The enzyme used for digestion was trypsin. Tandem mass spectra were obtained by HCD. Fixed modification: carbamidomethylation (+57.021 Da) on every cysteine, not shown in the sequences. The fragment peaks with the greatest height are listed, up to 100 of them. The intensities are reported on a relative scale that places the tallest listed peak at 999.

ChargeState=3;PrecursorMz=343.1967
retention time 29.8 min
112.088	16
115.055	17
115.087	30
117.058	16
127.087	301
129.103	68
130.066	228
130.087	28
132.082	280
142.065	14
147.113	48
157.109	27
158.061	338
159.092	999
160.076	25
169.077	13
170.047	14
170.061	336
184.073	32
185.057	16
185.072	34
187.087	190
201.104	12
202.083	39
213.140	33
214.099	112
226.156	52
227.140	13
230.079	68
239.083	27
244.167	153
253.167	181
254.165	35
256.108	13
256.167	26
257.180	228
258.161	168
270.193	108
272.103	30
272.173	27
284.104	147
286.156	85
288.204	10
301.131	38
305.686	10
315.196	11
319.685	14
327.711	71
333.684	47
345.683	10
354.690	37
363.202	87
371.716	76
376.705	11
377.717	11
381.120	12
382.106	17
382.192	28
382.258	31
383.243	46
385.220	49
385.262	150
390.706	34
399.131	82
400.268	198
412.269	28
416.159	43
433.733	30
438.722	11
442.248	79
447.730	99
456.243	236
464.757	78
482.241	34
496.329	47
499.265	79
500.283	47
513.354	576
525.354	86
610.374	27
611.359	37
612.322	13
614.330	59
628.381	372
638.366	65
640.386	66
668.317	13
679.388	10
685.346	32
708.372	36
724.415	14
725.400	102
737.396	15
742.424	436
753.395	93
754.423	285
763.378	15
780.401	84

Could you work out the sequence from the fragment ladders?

Precursor record: m/z 343.1967 | charge 3+ | neutral mass 1026.568 Da.

y ions in order from the C-terminus, measured from water plus a proton (19.018):
y1 147.113: +128.095 = K
y2 244.167: +97.054 = P
y3 400.268: +156.101 = R
y4 513.354: +113.086 = L/I
y5 628.381: +115.027 = D
y6 742.424: +114.043 = N
Subtract the last y ion from the whole peptide (MH+): 285.15 = maybe E + R, or V + W; order not shown

Sequence with mass gaps: [gap 285.15]NDLRPK. Leu and Ile weigh the same, so both are written L.

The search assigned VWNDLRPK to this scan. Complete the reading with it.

285.15 Da is VW, whose residues add up to 285.148.
Peptide mass: 1026.561 Da (calculated).

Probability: 99%
Peak labels: {"112.088": "Imm-R-NH3", "129.103": "y1-H2O", "130.087": "y1-NH3", "147.113": "y1", "159.092": "Imm-W", "202.083": "ND-CO internal", "226.156": "y2-H2O", "227.140": "y2-NH3", "230.079": "ND internal", "244.167": "y2", "257.180": "y4++", "258.161": "a2", "270.193": "LR internal", "286.156": "b2", "301.131": "WN internal", "305.686": "y5-H2O++", "363.202": "y6-NH3++", "371.716": "y6++", "382.192": "b3-H2O", "382.258": "y3-H2O", "383.243": "y3-NH3", "385.220": "DLR internal", "400.268": "y3", "416.159": "WND internal", "456.243": "y7-NH3++", "464.757": "y7++", "496.329": "y4-NH3", "499.265": "NDLR internal", "513.354": "y4", "610.374": "y5-H2O", "611.359": "y5-NH3", "628.381": "y5", "724.415": "y6-H2O", "725.400": "y6-NH3", "742.424": "y6"}